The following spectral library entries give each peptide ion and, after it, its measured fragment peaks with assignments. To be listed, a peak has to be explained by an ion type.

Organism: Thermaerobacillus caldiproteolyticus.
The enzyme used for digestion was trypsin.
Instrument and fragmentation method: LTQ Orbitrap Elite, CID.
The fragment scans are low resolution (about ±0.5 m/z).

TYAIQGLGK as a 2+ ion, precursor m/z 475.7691
204.27  5 y2
237.12  60 a2
265.07  27 b2
336.13  13 b3
374.19  9 y4
375.33  1 y4 isotope
449.31  6 b4
466.79  8 precursor-H2O²⁺
502.30  11 y5
503.43  2 y5 isotope
577.32  3 b5
615.40  19 y6
686.45  100 y7
687.42  31 y7 isotope
747.45  4 b7
748.33  1 b7 isotope
Certainty: near certain, 99%

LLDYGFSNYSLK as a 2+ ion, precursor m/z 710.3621
227.10  13 b2
342.22  27 b3
347.19  12 y3
477.23  20 a4
505.28  11 b4
510.28  8 y4
534.37  4 a5
562.30  12 b5
563.30  4 b5 isotope
597.52  8 y10²⁺
624.40  14 y5
625.35  3 y5 isotope
654.13  8 y11²⁺
681.39  6 a6
691.37  5 b6-H2O
701.50  20 precursor-H2O²⁺
796.34  5 b7
858.47  42 y7
859.49  13 y7 isotope
897.56  3 y8-H2O
915.48  100 y8
916.49  39 y8 isotope
1073.54  7 b9
1074.68  5 b9 isotope
1078.54  41 y9
1079.52  22 y9 isotope
1160.55  4 b10
1175.58  4 y10-H2O
1176.55  4 y10-NH3
1193.59  78 y10
1194.54  41 y10 isotope
1255.67  3 b11-H2O
1273.73  7 b11
1274.82  3 b11 isotope
Certainty: near certain, 99%

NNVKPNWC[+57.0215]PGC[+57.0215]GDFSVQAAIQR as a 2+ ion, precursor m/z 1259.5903
487.42  5 y4
558.26  14 y5
686.32  23 y6
785.57  10 y7
853.51  5 b7
872.57  6 y8
996.61  6 b8-NH3
1013.70  9 b8
1019.66  72 y9
1020.76  19 y9 isotope
1032.07  27 y18²⁺
1096.02  24 y19²⁺
1134.84  8 y10
1145.69  16 y20²⁺
1191.85  8 y11
1192.79  6 y11 isotope
1193.88  11 y21-H2O²⁺
1408.81  14 y13
1499.76  39 b13
1500.84  17 b13 isotope
1505.80  100 y14
1506.84  71 y14 isotope
1648.90  7 y15-NH3
1650.02  8 y15-NH3 isotope
1666.04  41 y15
1666.92  26 y15 isotope
1834.75  5 y16-NH3
1966.02  7 y17
Certainty: near certain, 99%

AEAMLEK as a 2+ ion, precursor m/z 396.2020
147.03  2 y1
173.07  16 a2
201.05  28 b2
272.09  5 b3
276.17  2 y2
387.07  31 precursor-H2O²⁺
389.21  5 y3
520.29  10 y4
521.32  1 y4 isotope
591.36  100 y5
645.30  4 b6
720.33  4 y6
Certainty: near certain, 99%

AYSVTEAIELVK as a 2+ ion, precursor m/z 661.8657
207.07  10 a2
235.04  12 b2
304.14  16 b3-H2O
322.13  11 b3
359.24  7 y3
401.23  9 y7²⁺
403.21  29 b4-H2O
488.30  37 y4
504.39  8 b5-H2O
536.01  74 y10-H2O²⁺
601.51  31 y5
633.42  12 b6-H2O
651.36  8 b6
652.77  94 precursor-H2O²⁺
672.48  35 y6
673.53  11 y6 isotope
704.40  8 b7-H2O
722.35  9 b7
801.54  46 y7
802.73  14 y7 isotope
835.53  15 b8
902.61  100 y8
903.61  42 y8 isotope
964.55  9 b9
1001.68  16 y9
1077.60  11 b10
1088.67  75 y10
1089.71  28 y10 isotope
1158.67  11 b11-H2O
1176.66  46 b11
Certainty: near certain, 99%

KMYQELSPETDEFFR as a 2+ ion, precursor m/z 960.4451
405.32  5 b3-H2O
423.17  5 b3
469.38  6 y3
489.23  5 b8²⁺
534.18  10 b4-NH3
598.29  26 y4
599.26  8 y4 isotope
663.34  8 b5-NH3
680.22  8 b5
713.36  6 y5
776.36  9 b6-NH3
777.30  4 b6-NH3 isotope
793.40  24 b6
794.42  7 b6 isotope
814.55  12 y6
815.52  6 y6 isotope
862.40  8 b7-H2O
863.53  10 b7-NH3
880.59  28 b7
881.47  13 b7 isotope
896.63  5 y14²⁺
943.47  16 y7
944.50  7 y7 isotope
951.81  10 precursor-H2O²⁺
1040.50  100 y8
1041.50  55 y8 isotope
1106.67  7 b9
1109.67  5 y9-H2O
1127.52  96 y9
1128.52  59 y9 isotope
1240.57  48 y10
1241.66  26 y10 isotope
1322.55  15 b11
1323.62  8 b11 isotope
1369.80  23 y11
1370.81  19 y11 isotope
1497.64  9 y12
1498.62  5 y12 isotope
1660.88  10 y13
Certainty: near certain, 99%